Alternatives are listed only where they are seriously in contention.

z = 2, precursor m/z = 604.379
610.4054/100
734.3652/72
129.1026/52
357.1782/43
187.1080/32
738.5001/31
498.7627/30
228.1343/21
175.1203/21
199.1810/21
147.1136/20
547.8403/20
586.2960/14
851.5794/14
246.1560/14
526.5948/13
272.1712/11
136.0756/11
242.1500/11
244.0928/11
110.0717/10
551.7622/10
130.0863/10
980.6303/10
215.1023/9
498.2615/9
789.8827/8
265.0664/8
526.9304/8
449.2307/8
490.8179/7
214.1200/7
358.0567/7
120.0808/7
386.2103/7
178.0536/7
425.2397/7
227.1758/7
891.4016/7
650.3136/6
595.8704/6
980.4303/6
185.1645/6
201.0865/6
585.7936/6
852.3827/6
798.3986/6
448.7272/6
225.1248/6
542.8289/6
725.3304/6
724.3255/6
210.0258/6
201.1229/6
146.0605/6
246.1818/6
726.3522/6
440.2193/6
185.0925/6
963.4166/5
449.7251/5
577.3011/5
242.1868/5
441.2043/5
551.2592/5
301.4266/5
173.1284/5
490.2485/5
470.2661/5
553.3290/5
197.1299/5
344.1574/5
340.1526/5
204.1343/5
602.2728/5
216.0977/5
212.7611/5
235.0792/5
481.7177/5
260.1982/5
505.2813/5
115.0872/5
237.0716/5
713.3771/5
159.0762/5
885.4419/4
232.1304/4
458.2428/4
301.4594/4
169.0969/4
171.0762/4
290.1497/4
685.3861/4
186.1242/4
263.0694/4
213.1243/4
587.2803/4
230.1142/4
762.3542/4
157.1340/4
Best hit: INELKPLKPR, probability 60% or INELKPIKPR, probability 35%
Interpreted peaks for the first candidate: {"175.1203": "y1", "228.1343": "b2", "272.1712": "y2", "340.1526": "b3-17", "357.1782": "b3", "470.2661": "b4", "490.8179": "y8(2+)", "547.8403": "y9(2+)", "595.8704": "parent-17(2+)", "610.4054": "y5", "738.5001": "y6", "851.5794": "y7", "980.6303": "y8"}

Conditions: The sample comes from Danio rerio. Label-free proteomics of the zebrafish gastrointestinal tract to identify proteins underlying sexual dimorphism in digestion, absorption and drug metabolism. Experimental condition: material: gastrointestinal tract. Enzymatic digestion was performed using trypsin. Measured on Q Exactive HF (HCD).